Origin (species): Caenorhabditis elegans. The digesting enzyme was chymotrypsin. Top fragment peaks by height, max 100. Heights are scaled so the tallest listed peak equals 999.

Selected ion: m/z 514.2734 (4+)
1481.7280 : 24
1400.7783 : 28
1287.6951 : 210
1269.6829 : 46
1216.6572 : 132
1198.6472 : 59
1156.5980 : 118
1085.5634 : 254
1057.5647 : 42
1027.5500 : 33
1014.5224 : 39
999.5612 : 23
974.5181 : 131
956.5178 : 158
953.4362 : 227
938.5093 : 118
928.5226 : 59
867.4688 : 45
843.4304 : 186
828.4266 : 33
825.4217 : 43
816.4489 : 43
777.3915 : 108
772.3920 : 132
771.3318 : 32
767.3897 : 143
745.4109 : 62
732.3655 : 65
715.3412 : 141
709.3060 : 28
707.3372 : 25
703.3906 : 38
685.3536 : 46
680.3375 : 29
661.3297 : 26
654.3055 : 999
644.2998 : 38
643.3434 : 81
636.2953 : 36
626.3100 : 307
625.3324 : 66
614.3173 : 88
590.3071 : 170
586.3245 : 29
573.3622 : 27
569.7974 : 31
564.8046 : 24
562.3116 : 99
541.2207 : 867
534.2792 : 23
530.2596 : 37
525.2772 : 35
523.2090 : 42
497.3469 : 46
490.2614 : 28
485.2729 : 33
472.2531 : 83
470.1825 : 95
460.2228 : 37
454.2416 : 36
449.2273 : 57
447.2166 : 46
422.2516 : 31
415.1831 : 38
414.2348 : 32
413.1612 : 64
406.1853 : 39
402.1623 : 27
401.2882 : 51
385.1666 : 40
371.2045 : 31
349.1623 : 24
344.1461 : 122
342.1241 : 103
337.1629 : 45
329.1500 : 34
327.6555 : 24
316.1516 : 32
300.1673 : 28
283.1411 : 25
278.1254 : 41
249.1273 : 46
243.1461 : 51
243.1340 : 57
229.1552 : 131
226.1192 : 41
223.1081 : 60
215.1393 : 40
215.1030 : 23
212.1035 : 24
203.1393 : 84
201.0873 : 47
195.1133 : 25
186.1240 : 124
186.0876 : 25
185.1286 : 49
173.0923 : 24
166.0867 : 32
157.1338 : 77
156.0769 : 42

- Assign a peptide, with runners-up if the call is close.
  M[Oxidation]GHAGAIIAGGKGTAGDKIEAL (98%)

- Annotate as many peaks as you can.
  y_2 = 203.1393; y_5 = 573.3622; y_7 = 745.4109; y_8 = 816.4489; y_10 = 974.5181; y_13 = 1216.6572; y_14 = 1287.6951; y_15 = 1400.7783; b_3 = 342.1241; b_4 = 413.1612; b_5 = 470.1825; b_6 = 541.2207; b_7 = 654.3055; b_7++ = 327.6555; b_8 = 767.3897; b_17 = 1481.7280; y_2-H2O = 185.1286; y_13-H2O = 1198.6472; y_14-H2O = 1269.6829; b_3-CH4SO = 278.1254; b_4-CH4SO = 349.1623; b_5-CH4SO = 406.1853; b_6-H2O = 523.2090; b_7-CH4SO = 590.3071; b_7-H2O = 636.2953; b_8-CH4SO = 703.3906; b_17-H2O++ = 732.3655; a_4 = 385.1666; a_7 = 626.3100; int TA = 173.0923; int AGG = 186.0876; int GK = 186.1240; int EA = 201.0873; int IE-CO = 215.1393; int IE = 243.1340; int GGK = 243.1461; int GGKG = 300.1673; int HAGA = 337.1629; int GDKI = 414.2348